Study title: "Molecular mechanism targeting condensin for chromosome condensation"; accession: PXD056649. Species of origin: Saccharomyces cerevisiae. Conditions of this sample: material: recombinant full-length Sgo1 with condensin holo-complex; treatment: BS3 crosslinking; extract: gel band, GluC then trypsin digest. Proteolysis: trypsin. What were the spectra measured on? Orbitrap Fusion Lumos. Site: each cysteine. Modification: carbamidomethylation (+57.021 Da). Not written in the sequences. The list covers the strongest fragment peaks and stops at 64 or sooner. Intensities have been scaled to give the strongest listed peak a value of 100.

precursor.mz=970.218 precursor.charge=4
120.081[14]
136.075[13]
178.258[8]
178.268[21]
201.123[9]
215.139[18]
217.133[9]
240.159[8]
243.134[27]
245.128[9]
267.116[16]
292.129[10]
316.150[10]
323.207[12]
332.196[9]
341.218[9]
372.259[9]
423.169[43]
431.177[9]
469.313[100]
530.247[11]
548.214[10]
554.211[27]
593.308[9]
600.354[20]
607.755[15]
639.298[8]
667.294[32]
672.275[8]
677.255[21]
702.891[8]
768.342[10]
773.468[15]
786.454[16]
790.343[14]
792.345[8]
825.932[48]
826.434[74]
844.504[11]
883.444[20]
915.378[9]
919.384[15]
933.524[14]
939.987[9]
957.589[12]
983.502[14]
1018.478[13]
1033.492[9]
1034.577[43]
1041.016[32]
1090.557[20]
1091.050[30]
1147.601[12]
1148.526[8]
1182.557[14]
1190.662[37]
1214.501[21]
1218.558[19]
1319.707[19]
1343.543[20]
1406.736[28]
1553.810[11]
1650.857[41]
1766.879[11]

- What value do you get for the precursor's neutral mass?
  3876.843 Da, from (m/z − 1.00728) × 4.

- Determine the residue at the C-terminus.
  Lysine, K.

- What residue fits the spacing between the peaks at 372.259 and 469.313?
  The interval measures 97.054 and matches proline (P), residue mass 97.053.

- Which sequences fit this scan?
  - MYQMITM[Oxidation]GGNAELELVDSLDPFSEGVTFSVMPPKK (99%)

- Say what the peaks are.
    120.08 Imm-F
  136.08 Imm-Y
  201.12 int SL
  215.14 int IT
  217.13 int PF-CO
  243.13 int EL
  245.13 int PF
  267.12 a2
  292.13 int YQ
  316.15 int DSL
  323.21 int PPK
  372.26 y3
  423.17 b3
  431.18 int DSLD
  469.31 y4
  554.21 b4
  600.35 y5
  639.30 a5
  667.29 b5
  768.34 b6
  786.45 y7
  825.93 y15^2
  826.43 y15^2 13C
  883.44 y16^2
  915.38 b7
  933.52 y8
  939.99 y17^2
  983.50 y18^2
  1034.58 y9
  1041.02 y19^2
  1090.56 y20^2
  1091.05 y20^2 13C
  1190.66 y11
  1214.50 b11
  1319.71 y12
  1343.54 b12
  1406.74 y13
  1553.81 y14
  1650.86 y15

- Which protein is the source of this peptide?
  Structural maintenance of chromosomes protein 4 (SMC4, Q12267), residues 1281 to 1315.

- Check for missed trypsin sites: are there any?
  1 in total, after K34.